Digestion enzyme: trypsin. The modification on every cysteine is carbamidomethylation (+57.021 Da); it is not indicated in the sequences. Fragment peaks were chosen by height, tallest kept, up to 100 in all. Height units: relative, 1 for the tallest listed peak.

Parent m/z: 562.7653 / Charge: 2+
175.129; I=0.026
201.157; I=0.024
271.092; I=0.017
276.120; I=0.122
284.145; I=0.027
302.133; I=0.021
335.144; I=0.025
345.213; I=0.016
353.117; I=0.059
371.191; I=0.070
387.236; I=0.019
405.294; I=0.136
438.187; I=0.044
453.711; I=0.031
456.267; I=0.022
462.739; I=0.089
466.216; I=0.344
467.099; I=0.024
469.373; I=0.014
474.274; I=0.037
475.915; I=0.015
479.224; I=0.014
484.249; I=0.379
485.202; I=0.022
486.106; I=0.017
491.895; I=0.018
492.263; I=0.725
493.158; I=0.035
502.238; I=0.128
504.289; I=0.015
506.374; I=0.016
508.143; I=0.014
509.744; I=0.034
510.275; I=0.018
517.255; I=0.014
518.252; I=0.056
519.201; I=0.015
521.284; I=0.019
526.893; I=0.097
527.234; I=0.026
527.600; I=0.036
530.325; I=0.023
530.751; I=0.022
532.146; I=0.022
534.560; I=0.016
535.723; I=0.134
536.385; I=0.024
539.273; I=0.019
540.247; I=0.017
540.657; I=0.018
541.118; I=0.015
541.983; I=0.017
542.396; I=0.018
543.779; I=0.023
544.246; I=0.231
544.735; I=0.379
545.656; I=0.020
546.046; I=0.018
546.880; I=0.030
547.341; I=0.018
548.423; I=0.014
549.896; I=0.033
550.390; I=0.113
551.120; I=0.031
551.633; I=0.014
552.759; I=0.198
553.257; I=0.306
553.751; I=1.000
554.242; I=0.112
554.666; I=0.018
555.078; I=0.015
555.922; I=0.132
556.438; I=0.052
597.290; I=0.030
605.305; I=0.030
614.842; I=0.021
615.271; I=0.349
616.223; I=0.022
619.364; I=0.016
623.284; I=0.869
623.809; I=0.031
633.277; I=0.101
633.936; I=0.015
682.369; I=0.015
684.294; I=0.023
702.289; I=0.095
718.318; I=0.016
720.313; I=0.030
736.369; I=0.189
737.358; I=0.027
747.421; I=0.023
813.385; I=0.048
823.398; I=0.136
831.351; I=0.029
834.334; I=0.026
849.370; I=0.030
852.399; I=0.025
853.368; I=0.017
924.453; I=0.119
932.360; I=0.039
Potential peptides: {"EATSLMSETR": "99%"}
Monoisotopic mass: 1123.5179 Da | Mass error: -1.7 ppm | Explained intensity: 45% | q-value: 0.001
Fragment matches:
302.13 → b3
453.71 → y8-H2O^2
462.74 → y8^2
484.25 → b5-H2O
502.24 → b5
553.75 → prec-H2O^2
554.24 → prec-NH3^2
605.31 → a6
615.27 → b6-H2O
623.28 → y5
633.28 → b6
702.29 → b7-H2O
720.31 → b7
736.37 → y6
823.40 → y7
831.35 → b8-H2O
849.37 → b8
924.45 → y8